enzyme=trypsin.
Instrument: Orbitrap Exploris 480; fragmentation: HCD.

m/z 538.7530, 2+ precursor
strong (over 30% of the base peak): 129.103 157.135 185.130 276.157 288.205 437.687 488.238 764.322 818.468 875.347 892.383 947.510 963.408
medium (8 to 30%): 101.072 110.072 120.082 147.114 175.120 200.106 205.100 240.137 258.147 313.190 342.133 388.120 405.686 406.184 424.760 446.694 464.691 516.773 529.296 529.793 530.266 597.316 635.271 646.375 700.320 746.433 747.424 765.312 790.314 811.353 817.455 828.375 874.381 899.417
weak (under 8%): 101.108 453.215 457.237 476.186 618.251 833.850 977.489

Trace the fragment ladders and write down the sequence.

Precursor (2+) at m/z 538.7530: neutral mass 1075.491 Da.

Take water plus a proton (19.018) as the start and read the y series from the C-terminus:
y1 147.114: +128.096 = K
y2 276.157: +129.043 = E
y4 488.238: +212.081 = tentatively D + P, order unknown
y5 635.271: +147.033 = M(+15.99)
y6 764.322: +129.051 = E
y7 892.383: +128.061 = Q
y8 963.408: +71.025 = A
What is left from the last y ion to MH+: 113.09 = L/I

Starting from a proton (1.007), the b series reads from the N-terminus:
b2 185.130: +184.123 = tentatively A + L/I, order unknown
b3 313.190: +128.060 = Q

The steps fix LAQEM[Oxidation](212.081 Da)EK, where a mass stands for residues that they leave open. Mass does not tell L from I, so L stands for either.

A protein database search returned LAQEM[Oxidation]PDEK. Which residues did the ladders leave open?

Gap 212.081 -> PD (212.080)
Its calculated mass is 1075.486 Da, and the precursor gives 1075.491.

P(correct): 0.99
Ion assignments:
| m/z | ion |
|---|---|
| 488.238 | y4 |
| 157.135 | a2 |
| 129.103 | y1-18 |
| 764.322 | y6 |
| 963.408 | y8 |
| 185.130 | b2 |
| 875.347 | y7-17 |
| 276.157 | y2 |
| 892.383 | y7 |
| 437.687 | y7-18^2 |
| 899.417 | y8-64 |
| 101.072 | immonium Q |
| 635.271 | y5 |
| 258.147 | y2-18 |
| 828.375 | y7-64 |
| 700.320 | y6-64 |
| 342.133 | internal PDE |
| 147.114 | y1 |
| 200.106 | internal AQ |
| 313.190 | b3 |
| 446.694 | y7^2 |
| 874.381 | y7-18 |
| 476.186 | internal AQEM[Oxidation] |
| 101.108 | immonium K |
| 618.251 | y5-17 |